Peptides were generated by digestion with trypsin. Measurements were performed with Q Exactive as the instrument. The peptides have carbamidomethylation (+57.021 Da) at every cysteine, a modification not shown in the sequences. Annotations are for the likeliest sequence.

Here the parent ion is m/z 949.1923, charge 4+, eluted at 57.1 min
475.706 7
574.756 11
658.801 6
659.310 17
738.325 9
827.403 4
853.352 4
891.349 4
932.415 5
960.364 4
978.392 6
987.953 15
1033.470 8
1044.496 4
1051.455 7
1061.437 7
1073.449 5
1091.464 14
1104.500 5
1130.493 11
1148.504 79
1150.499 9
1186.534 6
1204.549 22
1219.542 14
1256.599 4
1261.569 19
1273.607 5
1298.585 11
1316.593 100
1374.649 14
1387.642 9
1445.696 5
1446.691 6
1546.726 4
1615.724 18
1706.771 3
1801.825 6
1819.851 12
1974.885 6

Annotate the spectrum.
738.325 -> y6, 853.352 -> y7, 475.706 -> y8^2+, 1051.455 -> y9, 1148.504 -> y10, 574.756 -> y10^2+, 1219.542 -> y11, 1316.593 -> y12, 658.801 -> y12^2+, 1387.642 -> y13, 1615.724 -> y16, 1974.885 -> y19, 987.953 -> y19^2+, 1044.496 -> y20^2+, 891.349 -> b7, 1091.464 -> b9, 1204.549 -> b10, 1261.569 -> b11, 1374.649 -> b12, 1445.696 -> b13, 1546.726 -> b14, 1706.771 -> b15, 1819.851 -> b16, 1130.493 -> y10-H2O, 1298.585 -> y12-H2O, 960.364 -> b8-H2O, 1073.449 -> b9-H2O, 1186.534 -> b10-H2O, 1446.691 -> b13 isotope

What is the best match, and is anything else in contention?
1. DKEECTQSLIGLATCLPYVGGNAPAPTPDCCTGLK [firm, 99%]

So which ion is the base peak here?
Peak at m/z 1316.593, assigned y12: the last 12 residues (PAPTPDCCTGLK), charge 1+.

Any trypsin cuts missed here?
It contains 1, located after K2.

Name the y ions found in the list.
y6, y7, y8, y9, y10, y11, y12, y13, y16, y19 and y20.